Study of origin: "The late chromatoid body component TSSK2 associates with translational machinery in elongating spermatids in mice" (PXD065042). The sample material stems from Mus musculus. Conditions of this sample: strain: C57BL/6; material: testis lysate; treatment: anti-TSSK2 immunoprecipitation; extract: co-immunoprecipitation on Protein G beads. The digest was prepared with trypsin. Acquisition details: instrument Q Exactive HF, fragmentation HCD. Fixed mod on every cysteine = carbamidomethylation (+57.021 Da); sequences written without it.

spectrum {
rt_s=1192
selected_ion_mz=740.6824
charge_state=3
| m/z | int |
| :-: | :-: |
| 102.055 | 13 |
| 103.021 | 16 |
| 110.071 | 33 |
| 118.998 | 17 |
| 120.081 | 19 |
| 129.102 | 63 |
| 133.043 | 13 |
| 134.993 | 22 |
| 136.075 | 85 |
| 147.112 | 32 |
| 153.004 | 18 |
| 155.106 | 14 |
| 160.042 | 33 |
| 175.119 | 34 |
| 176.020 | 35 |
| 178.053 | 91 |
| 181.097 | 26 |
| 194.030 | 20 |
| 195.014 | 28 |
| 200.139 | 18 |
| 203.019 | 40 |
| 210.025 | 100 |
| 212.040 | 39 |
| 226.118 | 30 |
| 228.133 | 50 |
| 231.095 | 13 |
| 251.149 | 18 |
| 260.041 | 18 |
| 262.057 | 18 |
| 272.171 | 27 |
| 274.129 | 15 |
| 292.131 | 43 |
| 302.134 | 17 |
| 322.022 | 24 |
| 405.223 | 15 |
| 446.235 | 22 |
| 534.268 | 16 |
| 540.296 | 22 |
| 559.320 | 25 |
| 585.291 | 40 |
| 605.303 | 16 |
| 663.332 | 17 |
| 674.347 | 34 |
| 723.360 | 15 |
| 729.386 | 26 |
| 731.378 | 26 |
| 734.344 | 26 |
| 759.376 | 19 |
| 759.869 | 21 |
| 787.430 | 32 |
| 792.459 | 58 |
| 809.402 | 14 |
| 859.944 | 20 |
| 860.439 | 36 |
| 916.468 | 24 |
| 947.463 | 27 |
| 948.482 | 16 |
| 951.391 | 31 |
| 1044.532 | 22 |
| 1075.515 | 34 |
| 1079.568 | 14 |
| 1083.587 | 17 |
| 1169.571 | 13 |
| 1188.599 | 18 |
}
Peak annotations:
175.119 y1 +R
272.171 y2 +P
446.235 y4 +SS
559.320 y5 +L
674.347 y6 +D
787.430 y7 +L
916.468 y8 +E
1044.532 y9 +Q
534.268 b4
605.303 b5 +A
734.344 b6 +E
951.391 b8 +CG
102.055 immonium E
133.043 immonium C(cam)
136.075 immonium Y
Putative peptide: YRDVAECGPQQELDLSSPR 0.99
Modified residues: only the fixed ones; Mass error: -1.0 ppm; Matched intensity: 23%; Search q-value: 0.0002; Source protein: Mini-chromosome maintenance complex-binding protein (Mcmbp, Q8R3C0); Residues: 102-120; Taxon: Mus musculus; Precursor neutral mass: 2219.025 Da; Residues the ladder does not order: Y1-V4, C7-G8, P9-Q10